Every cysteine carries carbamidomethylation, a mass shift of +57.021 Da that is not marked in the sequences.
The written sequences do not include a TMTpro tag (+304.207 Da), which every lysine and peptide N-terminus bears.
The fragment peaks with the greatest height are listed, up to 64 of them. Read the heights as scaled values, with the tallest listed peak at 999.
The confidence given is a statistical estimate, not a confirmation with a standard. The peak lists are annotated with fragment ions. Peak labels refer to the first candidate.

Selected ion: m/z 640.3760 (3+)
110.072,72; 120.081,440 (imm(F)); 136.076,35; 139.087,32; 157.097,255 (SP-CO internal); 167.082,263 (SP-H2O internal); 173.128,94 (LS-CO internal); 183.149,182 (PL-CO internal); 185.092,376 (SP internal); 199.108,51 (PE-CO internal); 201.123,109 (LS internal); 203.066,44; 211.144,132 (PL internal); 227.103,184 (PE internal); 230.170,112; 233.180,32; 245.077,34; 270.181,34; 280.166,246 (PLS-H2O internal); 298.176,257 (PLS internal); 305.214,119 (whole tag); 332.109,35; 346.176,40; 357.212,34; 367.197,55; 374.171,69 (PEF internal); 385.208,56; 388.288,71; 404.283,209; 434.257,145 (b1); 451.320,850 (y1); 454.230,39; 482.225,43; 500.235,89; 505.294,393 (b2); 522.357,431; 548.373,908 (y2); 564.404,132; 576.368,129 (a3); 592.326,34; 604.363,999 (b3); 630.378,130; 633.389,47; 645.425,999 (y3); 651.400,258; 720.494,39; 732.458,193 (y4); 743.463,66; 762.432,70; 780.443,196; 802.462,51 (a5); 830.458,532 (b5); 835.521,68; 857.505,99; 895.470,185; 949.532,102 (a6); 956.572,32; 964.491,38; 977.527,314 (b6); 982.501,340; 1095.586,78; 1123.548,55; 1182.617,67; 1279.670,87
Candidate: EAVPEFPLSPPK [99%]
Molecular formula: C78[13C]14H145N15[15N]4O24
Calculated mass: 1918.1061 Da
Cleavages seen: 9 of 11
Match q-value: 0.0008
Precursor neutral mass: 1918.106 Da

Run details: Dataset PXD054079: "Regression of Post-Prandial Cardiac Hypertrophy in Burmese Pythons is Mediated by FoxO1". Material from Python bivittatus was analysed. Cleavage enzyme: trypsin. Acquisition was done on Q Exactive HF-X. Fragment peaks have been charge-reduced to 1+ wherever their charge could be determined.